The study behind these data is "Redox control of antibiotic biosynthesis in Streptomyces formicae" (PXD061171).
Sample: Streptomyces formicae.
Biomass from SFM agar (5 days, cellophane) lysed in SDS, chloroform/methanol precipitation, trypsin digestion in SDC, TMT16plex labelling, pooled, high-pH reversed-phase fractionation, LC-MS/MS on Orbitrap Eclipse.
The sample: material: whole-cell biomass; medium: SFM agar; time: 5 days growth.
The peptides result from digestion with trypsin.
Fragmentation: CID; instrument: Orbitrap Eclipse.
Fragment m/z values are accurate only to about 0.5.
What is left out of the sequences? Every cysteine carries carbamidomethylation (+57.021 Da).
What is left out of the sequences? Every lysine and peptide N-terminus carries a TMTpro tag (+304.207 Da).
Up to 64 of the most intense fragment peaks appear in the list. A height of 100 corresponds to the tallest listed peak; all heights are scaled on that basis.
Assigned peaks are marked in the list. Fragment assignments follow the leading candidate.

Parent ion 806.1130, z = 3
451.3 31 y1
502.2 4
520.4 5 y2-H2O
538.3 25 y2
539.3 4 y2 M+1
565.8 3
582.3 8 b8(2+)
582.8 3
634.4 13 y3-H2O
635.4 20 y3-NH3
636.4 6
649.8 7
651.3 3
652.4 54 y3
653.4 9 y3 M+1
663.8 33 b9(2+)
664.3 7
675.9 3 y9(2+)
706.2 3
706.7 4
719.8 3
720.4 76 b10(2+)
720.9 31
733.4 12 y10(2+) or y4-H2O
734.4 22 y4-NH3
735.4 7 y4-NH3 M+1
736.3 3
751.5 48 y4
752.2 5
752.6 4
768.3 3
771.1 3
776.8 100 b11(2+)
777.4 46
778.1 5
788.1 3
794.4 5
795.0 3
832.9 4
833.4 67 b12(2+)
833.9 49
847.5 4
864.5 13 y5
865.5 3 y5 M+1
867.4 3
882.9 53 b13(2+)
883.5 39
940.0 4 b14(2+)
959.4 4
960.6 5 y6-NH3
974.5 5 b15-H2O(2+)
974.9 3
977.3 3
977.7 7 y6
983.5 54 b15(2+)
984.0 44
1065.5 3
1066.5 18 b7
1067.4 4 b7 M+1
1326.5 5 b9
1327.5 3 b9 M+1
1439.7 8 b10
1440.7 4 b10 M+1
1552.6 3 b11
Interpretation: MEASLDDPYILIVNSK - firm, 99%
Chemical formula: C96[13C]14H180N20[15N]4O33S; Share of listed intensity explained: 70%; Cleavages seen: 9 of 15; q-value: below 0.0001; Protein's organism: Streptomyces formicae; Neutral mass: 2415.317 Da; Residues whose order the peaks leave open: M1-D7